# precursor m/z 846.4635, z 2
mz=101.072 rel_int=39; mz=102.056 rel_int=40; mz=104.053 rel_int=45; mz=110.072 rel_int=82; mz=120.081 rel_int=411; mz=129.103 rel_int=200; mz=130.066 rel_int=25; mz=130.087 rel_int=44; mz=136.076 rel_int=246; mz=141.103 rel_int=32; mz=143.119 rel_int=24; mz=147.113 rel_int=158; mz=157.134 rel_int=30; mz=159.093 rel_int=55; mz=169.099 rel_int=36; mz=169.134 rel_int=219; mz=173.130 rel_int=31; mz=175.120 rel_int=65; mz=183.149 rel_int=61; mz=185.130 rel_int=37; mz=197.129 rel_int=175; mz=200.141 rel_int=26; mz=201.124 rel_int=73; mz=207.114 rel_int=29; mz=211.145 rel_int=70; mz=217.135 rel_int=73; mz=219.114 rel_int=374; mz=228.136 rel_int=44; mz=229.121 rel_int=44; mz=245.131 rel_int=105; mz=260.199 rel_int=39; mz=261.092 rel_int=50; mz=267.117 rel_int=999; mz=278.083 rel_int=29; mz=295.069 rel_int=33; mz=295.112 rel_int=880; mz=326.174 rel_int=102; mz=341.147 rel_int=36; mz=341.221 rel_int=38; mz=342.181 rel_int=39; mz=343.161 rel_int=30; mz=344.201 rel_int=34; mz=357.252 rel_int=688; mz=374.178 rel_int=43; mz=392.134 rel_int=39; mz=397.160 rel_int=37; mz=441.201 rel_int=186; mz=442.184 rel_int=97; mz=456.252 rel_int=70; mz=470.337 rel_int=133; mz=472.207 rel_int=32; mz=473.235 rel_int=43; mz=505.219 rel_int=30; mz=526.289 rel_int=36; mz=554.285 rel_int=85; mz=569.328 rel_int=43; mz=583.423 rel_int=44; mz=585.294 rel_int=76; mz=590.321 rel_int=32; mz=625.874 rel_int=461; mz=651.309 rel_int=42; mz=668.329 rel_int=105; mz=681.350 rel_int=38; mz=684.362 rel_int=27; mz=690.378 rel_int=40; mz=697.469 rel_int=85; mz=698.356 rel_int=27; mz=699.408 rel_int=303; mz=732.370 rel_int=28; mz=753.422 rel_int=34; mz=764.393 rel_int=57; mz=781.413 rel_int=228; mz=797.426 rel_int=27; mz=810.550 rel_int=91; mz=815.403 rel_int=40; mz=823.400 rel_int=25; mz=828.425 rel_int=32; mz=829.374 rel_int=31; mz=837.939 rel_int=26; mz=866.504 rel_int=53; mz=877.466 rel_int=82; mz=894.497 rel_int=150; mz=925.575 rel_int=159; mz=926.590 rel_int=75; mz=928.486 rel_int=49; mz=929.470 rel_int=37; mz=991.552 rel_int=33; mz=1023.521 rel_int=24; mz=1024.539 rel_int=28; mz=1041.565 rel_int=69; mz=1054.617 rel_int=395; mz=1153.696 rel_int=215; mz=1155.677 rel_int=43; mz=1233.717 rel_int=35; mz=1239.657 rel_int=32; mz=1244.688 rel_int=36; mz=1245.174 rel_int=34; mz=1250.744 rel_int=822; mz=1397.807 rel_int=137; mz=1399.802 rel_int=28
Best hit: YMFPVEDINLLPLK (almost certain, 99%)
Modified residues: none
Calculated mass: 1690.9004 Da
Precursor error: +7.1 ppm
Explained intensity: 74%
Protein match: 6-pyruvoyl tetrahydropterin synthase (MMP1250, Q6LXU7)
Position in protein: 104-117
Species: Methanococcus maripaludis
Neutral mass: 1690.912 Da
Annotated peaks: 102.056 -> imm. E, 104.053 -> imm. M, 120.081 -> imm. F, 129.103 -> y1-18, 130.087 -> y1-17, 136.076 -> imm. Y, 147.113 -> y1, 169.134 -> internal-PV-28, 183.149 -> internal-LP-28, 197.129 -> internal-PV, 200.141 -> internal-IN-28, 201.124 -> internal-VE-28, 211.145 -> internal-LP, 217.135 -> internal-FP-28, 228.136 -> internal-IN, 229.121 -> internal-VE, 245.131 -> internal-FP, 260.199 -> y2, 267.117 -> a2, 295.112 -> b2, 326.174 -> internal-PVE, 341.221 -> internal-INL, 343.161 -> internal-DIN, 344.201 -> internal-FPV, 357.252 -> y3, 441.201 -> internal-PVED, 442.184 -> b3, 470.337 -> y4, 472.207 -> internal-EDIN, 554.285 -> internal-PVEDI, 583.423 -> y5, 625.874 -> y11^2, 668.329 -> internal-PVEDIN, 697.469 -> y6, 699.408 -> y12^2, 810.550 -> y7, 837.939 -> precursor-17^2, 925.575 -> y8, 1054.617 -> y9, 1153.696 -> y10, 1233.717 -> y11-17, 1250.744 -> y11, 1397.807 -> y12

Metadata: Species listed for the study: Nitratidesulfovibrio vulgaris str. Hildenborough and Methanococcus maripaludis S2. Digestion protease: trypsin. MS instrument: Orbitrap Exploris 480 | fragmentation: HCD.